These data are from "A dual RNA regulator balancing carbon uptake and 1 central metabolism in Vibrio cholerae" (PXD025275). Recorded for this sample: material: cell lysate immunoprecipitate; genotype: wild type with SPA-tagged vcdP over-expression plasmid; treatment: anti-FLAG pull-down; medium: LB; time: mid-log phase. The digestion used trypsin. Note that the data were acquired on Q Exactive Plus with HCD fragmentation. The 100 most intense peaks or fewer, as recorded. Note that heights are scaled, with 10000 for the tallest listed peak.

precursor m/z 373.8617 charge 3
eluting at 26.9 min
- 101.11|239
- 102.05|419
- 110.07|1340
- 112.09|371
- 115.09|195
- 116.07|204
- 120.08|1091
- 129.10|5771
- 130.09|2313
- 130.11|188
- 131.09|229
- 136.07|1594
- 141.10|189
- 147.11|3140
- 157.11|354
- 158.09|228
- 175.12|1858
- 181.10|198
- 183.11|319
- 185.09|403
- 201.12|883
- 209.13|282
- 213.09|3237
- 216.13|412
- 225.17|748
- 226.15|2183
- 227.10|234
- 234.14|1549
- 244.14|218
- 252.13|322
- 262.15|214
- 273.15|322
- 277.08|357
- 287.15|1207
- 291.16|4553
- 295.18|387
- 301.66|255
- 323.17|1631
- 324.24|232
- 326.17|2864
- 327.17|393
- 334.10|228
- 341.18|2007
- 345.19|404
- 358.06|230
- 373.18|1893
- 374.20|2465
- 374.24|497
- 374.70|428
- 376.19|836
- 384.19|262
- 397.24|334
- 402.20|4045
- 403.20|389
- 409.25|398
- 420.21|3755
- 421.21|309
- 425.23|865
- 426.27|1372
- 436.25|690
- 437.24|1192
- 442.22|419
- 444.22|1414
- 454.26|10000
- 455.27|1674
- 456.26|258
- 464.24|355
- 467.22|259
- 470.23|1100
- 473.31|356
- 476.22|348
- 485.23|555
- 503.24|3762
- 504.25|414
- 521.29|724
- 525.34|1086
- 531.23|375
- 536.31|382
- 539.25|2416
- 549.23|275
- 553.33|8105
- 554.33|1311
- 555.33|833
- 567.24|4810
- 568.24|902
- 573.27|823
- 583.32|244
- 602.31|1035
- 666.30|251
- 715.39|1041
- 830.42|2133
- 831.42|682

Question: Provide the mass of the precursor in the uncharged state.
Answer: 1118.563 Da, found by subtracting 1.00728 from the m/z and multiplying the difference by 3.

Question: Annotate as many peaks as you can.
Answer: y_1 at 147.11; y_2 at 234.14; y_3 at 291.16; y_4 at 420.21; y_5 at 567.24; y_6 at 666.30; b_2 at 226.15; b_3 at 341.18; b_4 at 454.26; b_5 at 553.33; y_1-H2O at 129.10; y_1-NH3 at 130.09; y_2-H2O at 216.13; y_3-H2O at 273.15; y_4-H2O at 402.20; y_5-CH4SO at 503.24; y_5-H2O at 549.23; y_6-CH4SO at 602.31; y_7-CH4SO at 715.39; y_8-CH4SO at 830.42; b_2-NH3 at 209.13; b_3-H2O at 323.17; b_4-H2O at 436.25; b_4-NH3 at 437.24; b_5-NH3 at 536.31; a_1 at 101.11; a_4 at 426.27; a_5 at 525.34; internal PD-CO at 185.09; internal PD at 213.09; internal M(ox)E at 277.08; internal PDI at 326.17; internal M(ox)EG at 334.10; internal PDIV at 425.23; immonium E at 102.05; y_1-H2O iso1 at 130.11; y_1-NH3 iso1 at 131.09; internal PDI iso1 at 327.17; y_4-H2O iso1 at 403.20; y_4 iso1 at 421.21; b_4 iso1 at 455.27; y_5-CH4SO iso1 at 504.25; b_5 iso1 at 554.33; y_5 iso1 at 568.24; y_8-CH4SO iso1 at 831.42

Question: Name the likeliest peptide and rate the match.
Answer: KPDIVM(ox)EGSK (0.99)

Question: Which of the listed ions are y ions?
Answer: y1, y2, y3, y4, y5 and y6.